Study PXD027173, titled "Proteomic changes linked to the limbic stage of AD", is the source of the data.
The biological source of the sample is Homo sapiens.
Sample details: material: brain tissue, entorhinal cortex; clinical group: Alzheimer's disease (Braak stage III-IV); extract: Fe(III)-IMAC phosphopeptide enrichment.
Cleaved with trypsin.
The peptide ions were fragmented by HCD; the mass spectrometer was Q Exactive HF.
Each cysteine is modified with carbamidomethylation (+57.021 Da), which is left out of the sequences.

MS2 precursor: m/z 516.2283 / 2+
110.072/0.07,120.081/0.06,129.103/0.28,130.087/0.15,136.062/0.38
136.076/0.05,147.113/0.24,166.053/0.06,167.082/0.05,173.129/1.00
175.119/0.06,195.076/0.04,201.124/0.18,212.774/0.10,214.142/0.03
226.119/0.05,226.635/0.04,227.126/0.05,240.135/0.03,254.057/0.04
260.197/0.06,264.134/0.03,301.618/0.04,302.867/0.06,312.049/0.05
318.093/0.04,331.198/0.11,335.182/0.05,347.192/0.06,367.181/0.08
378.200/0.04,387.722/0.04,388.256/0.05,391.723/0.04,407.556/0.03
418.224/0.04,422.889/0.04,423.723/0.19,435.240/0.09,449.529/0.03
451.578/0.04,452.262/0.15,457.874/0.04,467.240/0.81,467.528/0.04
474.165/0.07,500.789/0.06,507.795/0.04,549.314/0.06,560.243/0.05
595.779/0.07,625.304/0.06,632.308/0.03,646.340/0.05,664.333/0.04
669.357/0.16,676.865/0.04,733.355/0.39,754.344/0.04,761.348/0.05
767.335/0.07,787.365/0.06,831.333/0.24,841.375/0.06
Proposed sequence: SIS(+79.97)M(+15.99)EQLK
Match confidence: very high, 99%
Mods: phosphorylation on S3 and oxidation on M4; Monoisotopic mass: 1030.4406 Da; Share of listed intensity explained: 56%; Backbone bonds with an ion: 5 of 7; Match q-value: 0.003; Protein match: Protein piccolo (PCLO, Q9Y6V0); Protein positions: 4776-4783; Protein's organism: Homo sapiens; Order not fixed by the main ion series: S1-I2, M4-E5
Annotation: y1-H2O 129.103, y1-NH3 130.087, y1 147.113, a2 173.129, b2 201.124, y2 260.197, y6-H3PO4++ 367.181, y3 388.256, y7-H3PO4++ 423.723, precursor-H3PO4++ 467.240, y5 664.333, y6-H3PO4 733.355, y6-CH4SO 767.335, b7-H3PO4 787.365, y6 831.333